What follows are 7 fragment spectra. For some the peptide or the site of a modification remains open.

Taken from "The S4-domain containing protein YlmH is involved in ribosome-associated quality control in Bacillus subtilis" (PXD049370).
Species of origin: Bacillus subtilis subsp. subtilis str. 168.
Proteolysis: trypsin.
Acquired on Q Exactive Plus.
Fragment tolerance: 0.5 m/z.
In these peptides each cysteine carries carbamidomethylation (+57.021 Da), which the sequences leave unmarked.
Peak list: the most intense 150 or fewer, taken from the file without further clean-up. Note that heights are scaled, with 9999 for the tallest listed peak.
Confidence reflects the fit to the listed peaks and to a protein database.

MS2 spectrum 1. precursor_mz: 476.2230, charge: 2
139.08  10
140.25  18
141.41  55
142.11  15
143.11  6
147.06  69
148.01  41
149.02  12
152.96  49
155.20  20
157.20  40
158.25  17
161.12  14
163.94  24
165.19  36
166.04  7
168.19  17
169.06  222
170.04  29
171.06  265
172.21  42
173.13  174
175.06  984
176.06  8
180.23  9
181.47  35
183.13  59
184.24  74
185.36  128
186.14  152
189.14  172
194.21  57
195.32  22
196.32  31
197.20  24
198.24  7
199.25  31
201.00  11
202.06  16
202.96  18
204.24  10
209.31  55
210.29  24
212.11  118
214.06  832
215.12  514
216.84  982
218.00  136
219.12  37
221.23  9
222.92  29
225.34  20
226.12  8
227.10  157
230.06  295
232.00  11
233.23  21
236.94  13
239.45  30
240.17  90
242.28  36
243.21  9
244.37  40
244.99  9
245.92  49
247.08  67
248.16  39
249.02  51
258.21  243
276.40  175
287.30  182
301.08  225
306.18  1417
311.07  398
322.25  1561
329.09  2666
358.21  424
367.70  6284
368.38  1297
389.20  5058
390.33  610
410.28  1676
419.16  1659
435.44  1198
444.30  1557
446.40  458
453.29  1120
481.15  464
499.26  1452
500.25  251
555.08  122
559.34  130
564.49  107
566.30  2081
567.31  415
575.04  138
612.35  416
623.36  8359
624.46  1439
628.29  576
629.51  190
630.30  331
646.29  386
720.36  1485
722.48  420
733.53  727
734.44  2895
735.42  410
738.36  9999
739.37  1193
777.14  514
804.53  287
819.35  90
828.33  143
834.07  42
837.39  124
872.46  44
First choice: GGVDGLM[Oxidation]MR
Confidence: toss-up, 55%
Also possible: GGVDGLMM[Oxidation]R - toss-up, 45%
The fragments leave the site open.
Matched peaks under the best match: 175.06 -> y1, 306.18 -> y2, 453.29 -> y3, 566.30 -> y4, 623.36 -> y5, 738.36 -> y6, 419.16 -> y7^2, 214.06 -> b3, 329.09 -> b4, 499.26 -> b6, 646.29 -> b7, 720.36 -> y6-18, 410.28 -> y7-18^2, 311.07 -> b4-18, 628.29 -> b7-18, 301.08 -> a4, 358.21 -> a5, 500.25 -> b6 iso1, 567.31 -> y4 iso1, 624.46 -> y5 iso1, 739.37 -> y6 iso1

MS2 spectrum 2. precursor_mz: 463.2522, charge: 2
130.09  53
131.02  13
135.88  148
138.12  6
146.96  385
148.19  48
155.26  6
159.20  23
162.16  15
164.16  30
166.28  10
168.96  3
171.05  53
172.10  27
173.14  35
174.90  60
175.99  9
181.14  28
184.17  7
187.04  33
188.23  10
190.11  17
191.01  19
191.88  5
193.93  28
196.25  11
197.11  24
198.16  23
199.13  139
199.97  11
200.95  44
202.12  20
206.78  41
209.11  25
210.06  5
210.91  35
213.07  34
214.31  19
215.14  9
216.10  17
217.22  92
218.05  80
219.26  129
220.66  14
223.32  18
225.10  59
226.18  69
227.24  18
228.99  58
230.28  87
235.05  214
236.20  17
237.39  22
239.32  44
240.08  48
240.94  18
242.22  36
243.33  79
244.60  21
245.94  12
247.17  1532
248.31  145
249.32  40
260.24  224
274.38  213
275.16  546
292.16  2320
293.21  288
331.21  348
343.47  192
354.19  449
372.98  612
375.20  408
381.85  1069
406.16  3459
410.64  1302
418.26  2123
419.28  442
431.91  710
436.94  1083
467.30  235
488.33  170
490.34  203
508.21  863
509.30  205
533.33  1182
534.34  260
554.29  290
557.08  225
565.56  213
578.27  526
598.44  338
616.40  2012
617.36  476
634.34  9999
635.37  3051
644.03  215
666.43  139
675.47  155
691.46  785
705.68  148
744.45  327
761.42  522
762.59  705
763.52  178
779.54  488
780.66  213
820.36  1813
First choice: YKTDASLK
Confidence: near certain, 99%
Matched peaks: 260.24 -> y2, 418.26 -> y4, 533.33 -> y5, 634.34 -> y6, 381.85 -> y7^2, 292.16 -> b2, 508.21 -> b4, 779.54 -> b7, 616.40 -> y6-18, 744.45 -> y7-18, 275.16 -> b2-17, 375.20 -> b3-18, 490.34 -> b4-18, 761.42 -> b7-18, 419.28 -> y4 iso1, 509.30 -> b4 iso1, 534.34 -> y5 iso1, 635.37 -> y6 iso1, 780.66 -> b7 iso1

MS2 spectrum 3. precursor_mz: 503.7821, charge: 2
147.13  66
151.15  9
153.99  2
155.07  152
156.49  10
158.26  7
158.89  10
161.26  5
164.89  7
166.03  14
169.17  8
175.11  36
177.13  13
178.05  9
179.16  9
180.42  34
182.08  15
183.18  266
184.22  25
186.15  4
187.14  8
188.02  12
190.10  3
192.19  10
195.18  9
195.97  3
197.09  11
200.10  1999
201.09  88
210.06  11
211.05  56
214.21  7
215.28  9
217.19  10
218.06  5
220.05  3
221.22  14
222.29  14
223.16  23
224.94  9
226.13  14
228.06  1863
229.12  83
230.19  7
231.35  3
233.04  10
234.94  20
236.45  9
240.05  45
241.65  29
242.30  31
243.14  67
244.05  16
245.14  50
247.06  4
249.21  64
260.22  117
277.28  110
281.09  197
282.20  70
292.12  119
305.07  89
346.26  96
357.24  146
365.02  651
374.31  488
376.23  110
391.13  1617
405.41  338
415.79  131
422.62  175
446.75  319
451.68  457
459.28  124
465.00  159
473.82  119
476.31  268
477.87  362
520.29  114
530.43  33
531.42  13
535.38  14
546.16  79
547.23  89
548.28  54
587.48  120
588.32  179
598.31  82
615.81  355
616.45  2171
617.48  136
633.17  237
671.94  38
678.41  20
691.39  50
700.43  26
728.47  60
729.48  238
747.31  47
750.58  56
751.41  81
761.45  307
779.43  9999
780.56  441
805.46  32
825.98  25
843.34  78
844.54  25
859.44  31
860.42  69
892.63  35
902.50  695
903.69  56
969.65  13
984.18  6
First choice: NLYEINIK
Confidence: near certain, 99%
Matched peaks: 616.45 -> y5, 779.43 -> y6, 446.75 -> y7^2, 228.06 -> b2, 391.13 -> b3, 633.17 -> b5, 761.45 -> y6-18, 729.48 -> b6-18, 200.10 -> a2, 617.48 -> y5 iso1, 780.56 -> y6 iso1

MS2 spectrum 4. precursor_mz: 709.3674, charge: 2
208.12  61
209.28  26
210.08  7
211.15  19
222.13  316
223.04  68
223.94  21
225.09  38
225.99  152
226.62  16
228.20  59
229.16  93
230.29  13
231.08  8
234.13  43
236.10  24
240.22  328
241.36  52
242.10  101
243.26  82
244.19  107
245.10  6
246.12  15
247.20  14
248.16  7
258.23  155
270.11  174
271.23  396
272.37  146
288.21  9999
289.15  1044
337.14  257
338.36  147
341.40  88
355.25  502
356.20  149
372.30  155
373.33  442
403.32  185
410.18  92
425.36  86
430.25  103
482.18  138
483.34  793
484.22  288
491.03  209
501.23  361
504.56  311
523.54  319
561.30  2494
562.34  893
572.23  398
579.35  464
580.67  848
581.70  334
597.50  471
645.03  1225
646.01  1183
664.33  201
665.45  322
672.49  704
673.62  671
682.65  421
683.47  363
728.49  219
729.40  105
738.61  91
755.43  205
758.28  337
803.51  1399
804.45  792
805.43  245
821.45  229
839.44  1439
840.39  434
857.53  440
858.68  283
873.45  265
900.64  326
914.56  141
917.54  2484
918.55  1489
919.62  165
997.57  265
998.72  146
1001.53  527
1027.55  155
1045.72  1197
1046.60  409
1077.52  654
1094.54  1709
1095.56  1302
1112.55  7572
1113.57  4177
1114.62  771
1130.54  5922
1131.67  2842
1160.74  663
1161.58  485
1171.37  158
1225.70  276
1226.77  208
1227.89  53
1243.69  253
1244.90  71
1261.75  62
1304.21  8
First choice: EKDKNLEGTDIR
Confidence: near certain, 99%
Matched peaks: 288.21 -> y2, 561.30 -> y5, 803.51 -> y7, 917.54 -> y8, 1045.72 -> y9, 523.54 -> y9^2, 1160.74 -> y10, 580.67 -> y10^2, 645.03 -> y11^2, 373.33 -> b3, 501.23 -> b4, 728.49 -> b6, 857.53 -> b7, 1130.54 -> b10, 1243.69 -> b11, 271.23 -> y2-17, 672.49 -> y6-18, 900.64 -> y8-17, 240.22 -> b2-18, 355.25 -> b3-18, 483.34 -> b4-18, 597.50 -> b5-18, 839.44 -> b7-18, 997.57 -> b9-18, 1112.55 -> b10-18, 1225.70 -> b11-18, 562.34 -> y5 iso1, 729.40 -> b6 iso1, 804.45 -> y7 iso1, 858.68 -> b7 iso1, 918.55 -> y8 iso1, 998.72 -> b9-18 iso1, 1046.60 -> y9 iso1, 1113.57 -> b10-18 iso1, 1131.67 -> b10 iso1, 1161.58 -> y10 iso1

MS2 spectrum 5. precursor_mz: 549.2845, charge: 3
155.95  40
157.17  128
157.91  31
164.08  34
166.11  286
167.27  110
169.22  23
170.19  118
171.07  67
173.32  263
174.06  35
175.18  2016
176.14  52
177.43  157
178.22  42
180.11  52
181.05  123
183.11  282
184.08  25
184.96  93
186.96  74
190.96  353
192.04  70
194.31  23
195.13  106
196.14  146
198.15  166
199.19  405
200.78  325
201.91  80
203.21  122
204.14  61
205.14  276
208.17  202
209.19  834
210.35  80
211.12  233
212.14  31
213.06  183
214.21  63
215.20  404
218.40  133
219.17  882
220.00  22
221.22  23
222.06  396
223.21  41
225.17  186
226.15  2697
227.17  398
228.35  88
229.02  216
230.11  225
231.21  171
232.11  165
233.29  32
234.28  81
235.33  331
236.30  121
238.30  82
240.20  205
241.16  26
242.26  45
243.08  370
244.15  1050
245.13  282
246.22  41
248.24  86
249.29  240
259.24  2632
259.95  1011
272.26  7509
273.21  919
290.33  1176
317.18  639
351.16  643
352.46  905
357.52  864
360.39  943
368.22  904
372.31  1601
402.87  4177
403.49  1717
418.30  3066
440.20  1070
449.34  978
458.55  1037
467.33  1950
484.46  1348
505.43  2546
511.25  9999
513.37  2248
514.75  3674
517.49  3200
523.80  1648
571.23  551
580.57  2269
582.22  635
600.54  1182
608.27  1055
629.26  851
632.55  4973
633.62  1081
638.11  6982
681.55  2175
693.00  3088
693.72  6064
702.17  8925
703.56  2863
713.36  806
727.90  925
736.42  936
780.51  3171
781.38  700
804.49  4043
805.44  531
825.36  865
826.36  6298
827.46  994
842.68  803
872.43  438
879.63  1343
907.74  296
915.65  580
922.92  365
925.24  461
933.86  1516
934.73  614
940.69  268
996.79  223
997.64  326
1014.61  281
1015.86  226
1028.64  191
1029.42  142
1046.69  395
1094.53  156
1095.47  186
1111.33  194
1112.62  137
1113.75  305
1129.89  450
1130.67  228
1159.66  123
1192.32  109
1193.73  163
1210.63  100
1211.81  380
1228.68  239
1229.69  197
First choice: DKQDILETADVKDR
Confidence: near certain, 99%
Matched peaks: 175.18 -> y1, 290.33 -> y2, 418.30 -> y3, 517.49 -> y4, 259.24 -> y4^2, 632.55 -> y5, 703.56 -> y6, 352.46 -> y6^2, 804.49 -> y7, 402.87 -> y7^2, 467.33 -> y8^2, 1046.69 -> y9, 523.80 -> y9^2, 580.57 -> y10^2, 638.11 -> y11^2, 702.17 -> y12^2, 511.25 -> y13^3, 244.15 -> b2, 372.31 -> b3, 600.54 -> b5, 713.36 -> b6, 357.52 -> b6^2, 842.68 -> b7, 1014.61 -> b9, 1228.68 -> b11, 736.42 -> b13^2, 458.55 -> y8-18^2, 226.15 -> b2-18, 997.64 -> b9-17, 633.62 -> y5 iso1, 805.44 -> y7 iso1, 1229.69 -> b11 iso1

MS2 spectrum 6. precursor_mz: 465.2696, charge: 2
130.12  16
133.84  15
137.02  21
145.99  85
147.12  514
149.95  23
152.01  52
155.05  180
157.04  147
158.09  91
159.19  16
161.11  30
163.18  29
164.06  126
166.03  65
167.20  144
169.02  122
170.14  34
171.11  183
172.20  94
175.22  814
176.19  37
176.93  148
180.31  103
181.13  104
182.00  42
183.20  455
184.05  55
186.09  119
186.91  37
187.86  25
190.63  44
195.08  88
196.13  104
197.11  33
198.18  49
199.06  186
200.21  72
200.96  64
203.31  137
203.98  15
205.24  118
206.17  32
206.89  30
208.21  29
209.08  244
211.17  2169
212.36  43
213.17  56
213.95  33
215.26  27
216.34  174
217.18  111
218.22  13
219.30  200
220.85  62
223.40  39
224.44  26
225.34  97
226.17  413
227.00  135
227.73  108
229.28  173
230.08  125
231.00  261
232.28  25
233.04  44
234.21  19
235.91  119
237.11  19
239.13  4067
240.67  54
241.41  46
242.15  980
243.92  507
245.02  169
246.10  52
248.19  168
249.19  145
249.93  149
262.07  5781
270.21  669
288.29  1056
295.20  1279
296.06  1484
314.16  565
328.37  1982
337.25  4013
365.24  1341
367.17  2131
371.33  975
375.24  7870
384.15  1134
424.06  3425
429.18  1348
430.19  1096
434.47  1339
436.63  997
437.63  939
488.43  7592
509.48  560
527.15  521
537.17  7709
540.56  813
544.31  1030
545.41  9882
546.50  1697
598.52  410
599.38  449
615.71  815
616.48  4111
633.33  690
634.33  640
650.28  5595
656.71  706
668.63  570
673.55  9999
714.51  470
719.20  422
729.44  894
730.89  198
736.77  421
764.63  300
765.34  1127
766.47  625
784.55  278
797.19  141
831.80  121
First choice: EAIQLLDK
Confidence: near certain, 99%
Matched peaks: 147.12 -> y1, 262.07 -> y2, 375.24 -> y3, 488.43 -> y4, 616.48 -> y5, 729.44 -> y6, 365.24 -> y6^2, 314.16 -> b3, 668.63 -> b6, 598.52 -> y5-18, 599.38 -> y5-17, 183.20 -> b2-18, 296.06 -> b3-18, 765.34 -> b7-18

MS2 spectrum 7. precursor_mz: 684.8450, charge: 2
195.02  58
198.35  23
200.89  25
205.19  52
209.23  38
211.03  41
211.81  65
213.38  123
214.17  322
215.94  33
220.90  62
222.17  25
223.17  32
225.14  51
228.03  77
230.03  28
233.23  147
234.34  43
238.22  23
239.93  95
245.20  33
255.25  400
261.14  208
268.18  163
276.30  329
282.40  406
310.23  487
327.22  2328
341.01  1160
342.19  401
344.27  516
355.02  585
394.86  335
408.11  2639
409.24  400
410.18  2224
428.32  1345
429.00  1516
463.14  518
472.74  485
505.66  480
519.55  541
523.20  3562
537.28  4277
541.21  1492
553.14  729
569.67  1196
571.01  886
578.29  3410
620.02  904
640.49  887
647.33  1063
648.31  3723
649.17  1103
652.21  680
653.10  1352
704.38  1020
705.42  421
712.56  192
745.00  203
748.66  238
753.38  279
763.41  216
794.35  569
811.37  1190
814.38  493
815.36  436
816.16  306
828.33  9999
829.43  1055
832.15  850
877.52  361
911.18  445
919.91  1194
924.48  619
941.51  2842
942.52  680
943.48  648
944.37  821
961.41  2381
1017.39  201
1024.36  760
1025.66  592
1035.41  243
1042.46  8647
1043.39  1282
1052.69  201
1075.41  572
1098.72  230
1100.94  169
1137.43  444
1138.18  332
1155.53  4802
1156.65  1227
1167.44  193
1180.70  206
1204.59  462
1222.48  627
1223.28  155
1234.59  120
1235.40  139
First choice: NVITLYQENM[Oxidation]K
Confidence: near certain, 99%
Matched peaks: 408.11 -> y3, 537.28 -> y4, 828.33 -> y6, 941.51 -> y7, 1042.46 -> y8, 1155.53 -> y9, 578.29 -> y9^2, 214.17 -> b2, 327.22 -> b3, 428.32 -> b4, 541.21 -> b5, 704.38 -> b6, 961.41 -> b8, 1075.41 -> b9, 1222.48 -> b10, 647.33 -> y5-18, 648.31 -> y5-17, 811.37 -> y6-17, 924.48 -> y7-17, 1024.36 -> y8-18, 1137.43 -> y9-18, 310.23 -> b3-17, 410.18 -> b4-18, 523.20 -> b5-18, 814.38 -> b7-18, 944.37 -> b8-17, 1204.59 -> b10-18, 409.24 -> y3 iso1, 649.17 -> y5-17 iso1, 705.42 -> b6 iso1, 829.43 -> y6 iso1, 942.52 -> y7 iso1, 1043.39 -> y8 iso1, 1156.65 -> y9 iso1, 1223.28 -> b10 iso1